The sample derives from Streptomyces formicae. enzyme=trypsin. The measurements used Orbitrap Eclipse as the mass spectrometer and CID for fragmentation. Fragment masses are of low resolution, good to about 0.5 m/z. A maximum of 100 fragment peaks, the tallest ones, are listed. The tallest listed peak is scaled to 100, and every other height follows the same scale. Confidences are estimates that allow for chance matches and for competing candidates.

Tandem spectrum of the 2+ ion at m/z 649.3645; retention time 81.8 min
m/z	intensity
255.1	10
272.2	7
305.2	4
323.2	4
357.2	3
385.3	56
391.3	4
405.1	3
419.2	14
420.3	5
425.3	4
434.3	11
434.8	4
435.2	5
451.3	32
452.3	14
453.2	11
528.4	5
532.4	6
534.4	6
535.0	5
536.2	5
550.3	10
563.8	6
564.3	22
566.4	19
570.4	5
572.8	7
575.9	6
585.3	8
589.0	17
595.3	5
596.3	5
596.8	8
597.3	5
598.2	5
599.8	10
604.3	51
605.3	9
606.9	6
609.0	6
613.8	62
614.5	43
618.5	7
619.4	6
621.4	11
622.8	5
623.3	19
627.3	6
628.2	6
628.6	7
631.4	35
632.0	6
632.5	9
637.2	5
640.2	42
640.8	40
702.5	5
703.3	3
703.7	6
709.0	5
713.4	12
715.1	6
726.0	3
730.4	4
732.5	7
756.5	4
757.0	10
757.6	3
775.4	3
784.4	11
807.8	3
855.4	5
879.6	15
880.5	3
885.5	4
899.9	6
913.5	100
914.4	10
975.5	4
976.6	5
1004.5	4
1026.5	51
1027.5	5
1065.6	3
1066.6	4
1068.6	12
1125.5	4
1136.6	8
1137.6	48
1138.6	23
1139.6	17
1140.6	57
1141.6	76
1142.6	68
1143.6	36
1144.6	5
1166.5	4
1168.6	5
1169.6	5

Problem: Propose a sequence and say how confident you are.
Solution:
1. (tmtpro)-NFFAEIPR | 99%

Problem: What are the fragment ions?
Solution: y2 (272.2); y3 (385.3); y5 (585.3); y6 (732.5); y7 (879.6); b1 (419.2); b2 (566.4); b3 (713.4); b4 (784.4); b5 (913.5); b6 (1026.5); y2-NH3 (255.1); a1 (391.3); a4 (756.5); a5 (885.5); prec-H2O++ (640.2); b1 M+1 (420.3); y7 M+1 (880.5); b5 M+1 (914.4); b6 M+1 (1027.5)